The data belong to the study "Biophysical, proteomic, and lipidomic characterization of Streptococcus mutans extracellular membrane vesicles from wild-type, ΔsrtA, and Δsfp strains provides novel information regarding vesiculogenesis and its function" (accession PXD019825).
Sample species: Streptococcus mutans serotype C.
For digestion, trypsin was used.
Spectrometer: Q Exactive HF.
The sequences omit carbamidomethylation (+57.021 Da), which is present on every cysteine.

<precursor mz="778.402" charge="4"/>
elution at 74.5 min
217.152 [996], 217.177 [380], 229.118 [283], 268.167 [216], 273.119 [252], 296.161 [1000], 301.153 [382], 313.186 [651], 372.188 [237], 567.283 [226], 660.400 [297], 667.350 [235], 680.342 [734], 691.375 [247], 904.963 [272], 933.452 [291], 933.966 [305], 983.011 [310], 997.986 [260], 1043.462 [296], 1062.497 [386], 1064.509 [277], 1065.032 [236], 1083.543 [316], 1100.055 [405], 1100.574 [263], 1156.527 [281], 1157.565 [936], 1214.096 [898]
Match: QALASNVIDAYVSERPEALSSTKANSNFK [0.90]
Modified residues: none
Molecular formula: C134H216N38O47
Calculated mass: 3109.5680 Da
Bond coverage: 7 of 28
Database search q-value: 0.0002
From protein: ABC transporter substrate-binding protein/permease (IGS65_006610, A0AAX1K1S9)
Location: 182-210
Taxon: Streptococcus mutans
Residues the ladder does not order: Q1-L3, A4-V7, A10-Y11, V12-L19, S20-K23, A24-K29
Ion assignments: int ID at 229.118; int ASN at 273.119; b3-NH3 at 296.161; int SNV at 301.153; b3 at 313.186; int ASNV at 372.188; b6-H2O at 567.283; b7-NH3 at 667.350; y6 at 680.342; y26³⁺ at 933.452; y18²⁺ at 983.011; y10 at 1083.543; y20²⁺ at 1100.055; y21²⁺ at 1157.565; y22²⁺ at 1214.096